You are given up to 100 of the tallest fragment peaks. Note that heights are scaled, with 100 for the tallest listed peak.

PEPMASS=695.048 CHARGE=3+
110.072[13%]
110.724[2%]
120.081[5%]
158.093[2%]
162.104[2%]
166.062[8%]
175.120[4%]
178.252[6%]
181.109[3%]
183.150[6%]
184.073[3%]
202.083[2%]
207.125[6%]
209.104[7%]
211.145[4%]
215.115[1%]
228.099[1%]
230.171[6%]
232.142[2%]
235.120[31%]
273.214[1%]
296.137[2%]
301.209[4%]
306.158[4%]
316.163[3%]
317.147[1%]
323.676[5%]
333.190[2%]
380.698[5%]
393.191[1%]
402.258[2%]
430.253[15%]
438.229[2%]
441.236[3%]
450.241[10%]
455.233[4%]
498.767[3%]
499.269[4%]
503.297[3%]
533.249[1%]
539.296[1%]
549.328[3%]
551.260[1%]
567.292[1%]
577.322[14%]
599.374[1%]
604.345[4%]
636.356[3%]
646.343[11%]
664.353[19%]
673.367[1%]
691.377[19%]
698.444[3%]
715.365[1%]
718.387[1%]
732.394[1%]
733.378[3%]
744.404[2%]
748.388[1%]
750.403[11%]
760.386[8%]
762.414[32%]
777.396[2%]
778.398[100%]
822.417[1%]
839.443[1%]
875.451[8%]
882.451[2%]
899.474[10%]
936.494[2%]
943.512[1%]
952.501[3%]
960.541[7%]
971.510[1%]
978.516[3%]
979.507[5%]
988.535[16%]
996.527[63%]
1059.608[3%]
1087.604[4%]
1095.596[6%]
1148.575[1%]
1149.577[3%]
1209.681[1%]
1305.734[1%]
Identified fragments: y1 = 175.120, y2 = 232.142, y3 = 333.190, y5 = 503.297, y6 = 604.345, y7 = 691.377, y8 = 762.414, y9 = 899.474, y9++ = 450.241, y10 = 996.527, y10++ = 498.767, y11 = 1095.596, y13 = 1305.734, b1 = 301.209, b2 = 430.253, b3 = 577.322, b4 = 664.353, b5 = 778.398, b6 = 875.451, b7 = 988.535, b8 = 1087.604, y1-NH3 = 158.093, y2-NH3 = 215.115, y3-NH3 = 316.163, y7-H2O = 673.367, y8-H2O = 744.404, y9-NH3 = 882.451, y9-H2O++ = 441.236, y10-H2O = 978.516, y10-NH3 = 979.507, y11-H2O++ = 539.296, b4-H2O = 646.343, b5-H2O = 760.386, b7-NH3 = 971.510, a1 = 273.214, a2 = 402.258, a3 = 549.328, a4 = 636.356, a5 = 750.403, a7 = 960.541, a8 = 1059.608, internal HA-CO = 181.109, internal PL-CO = 183.150, internal SN-H2O = 184.073, internal SN = 202.083, internal PH-CO = 207.125, internal HA = 209.104, internal PL = 211.145, internal PH = 235.120, internal HAS = 296.137, internal PHA = 306.158, internal ASTG = 317.147, internal PHAS = 393.191, internal PHASTG = 551.260, immonium H = 110.072, immonium F = 120.081, cleaved tag = 230.171, y10++ isotope = 499.269
Sequence: [+229.1629]-AEFSNPLVPHASTGITGR - 99%
Chemical formula: C89[13C]4H148N25[15N]O28; Calculated mass: 2082.1061 Da; Intensity explained: 89%; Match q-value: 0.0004; Protein: 4Fe-4S ferredoxin iron-sulfur binding domain protein (Dhaf_2076, B8FRX5); Protein positions: 67-84; Stretches of unproven order: G14-I15

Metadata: Taxonomy: Desulfitobacterium hafniense DCB-2. Sample conditions: strain: DCB-2; material: cells; extract: OFF-Gel peptide fraction; fraction: 09. Digestion of the proteins employed trypsin. Recorded with HCD fragmentation (instrument: Orbitrap Fusion Lumos).